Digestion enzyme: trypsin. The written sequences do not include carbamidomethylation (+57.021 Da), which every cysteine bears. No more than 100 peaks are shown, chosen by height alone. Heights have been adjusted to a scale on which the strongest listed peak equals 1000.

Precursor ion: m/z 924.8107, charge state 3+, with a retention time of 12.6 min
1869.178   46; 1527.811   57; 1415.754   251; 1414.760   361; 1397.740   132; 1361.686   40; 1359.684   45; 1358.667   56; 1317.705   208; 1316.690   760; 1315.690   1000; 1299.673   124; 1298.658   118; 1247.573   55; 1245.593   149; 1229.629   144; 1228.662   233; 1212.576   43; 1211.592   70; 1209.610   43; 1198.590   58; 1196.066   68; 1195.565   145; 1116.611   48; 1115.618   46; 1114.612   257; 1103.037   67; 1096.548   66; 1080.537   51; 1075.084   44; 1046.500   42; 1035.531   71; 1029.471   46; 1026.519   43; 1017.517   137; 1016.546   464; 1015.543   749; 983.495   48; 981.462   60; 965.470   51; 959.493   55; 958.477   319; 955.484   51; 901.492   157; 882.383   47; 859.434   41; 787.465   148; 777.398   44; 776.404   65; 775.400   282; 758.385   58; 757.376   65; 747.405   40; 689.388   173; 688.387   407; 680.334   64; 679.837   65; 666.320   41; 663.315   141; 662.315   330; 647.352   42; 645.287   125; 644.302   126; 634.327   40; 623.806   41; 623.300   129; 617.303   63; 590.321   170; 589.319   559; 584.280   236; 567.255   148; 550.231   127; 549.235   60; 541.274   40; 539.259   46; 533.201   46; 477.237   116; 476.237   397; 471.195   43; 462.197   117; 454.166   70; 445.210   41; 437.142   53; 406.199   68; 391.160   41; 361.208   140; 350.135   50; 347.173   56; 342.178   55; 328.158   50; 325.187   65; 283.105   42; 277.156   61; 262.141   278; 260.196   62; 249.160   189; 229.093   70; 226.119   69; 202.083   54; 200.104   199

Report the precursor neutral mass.
2771.410 Da, found by subtracting 1.00728 from the m/z and multiplying the difference by 3.

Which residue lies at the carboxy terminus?
The residue is lysine (K).

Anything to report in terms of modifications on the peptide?
No, nothing to report.

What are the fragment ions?
b2 = 200.104 | internal SN = 202.083 | internal NN = 229.093 | y2 = 262.141 | internal NNL = 342.178 | b3 = 347.173 | internal FDS = 350.135 | y3 = 361.208 | internal QFD = 391.160 | b4 = 462.197 | y4 = 476.237 | y4 M+1 = 477.237 | b5 = 549.235 | y5 = 589.319 | y5 M+1 = 590.321 | b6-H2O = 644.302 | b6-NH3 = 645.287 | b6 = 662.315 | b6 M+1 = 663.315 | y6 = 688.387 | y6 M+1 = 689.388 | a7 = 747.405 | b7 = 775.400 | b7 M+1 = 776.404 | y7 = 787.465 | y8 = 901.492 | y9 = 1015.543 | y9 M+1 = 1016.546 | b10 = 1017.517 | y10 = 1114.612 | y10 M+1 = 1115.618 | y10 M+2 = 1116.611 | y11 = 1228.662 | b12 = 1245.593 | y12-NH3 = 1298.658 | y12 = 1315.690 | y12 M+1 = 1316.690 | y12 M+2 = 1317.705 | b13 = 1358.667 | y13-NH3 = 1397.740 | y13 = 1414.760 | y13 M+1 = 1415.754

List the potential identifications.
1. AQFDSLIGNANNLVSNVNNVVLDVDK (0.99)

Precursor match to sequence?
Taking 924.8103 as the calculated m/z, the error equals +0.5 ppm.

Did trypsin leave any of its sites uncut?
The peptide contains none.

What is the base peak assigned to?
The m/z 1315.690 peak is y12, meaning the last 12 residues (SNVNNVVLDVDK), charge 1+.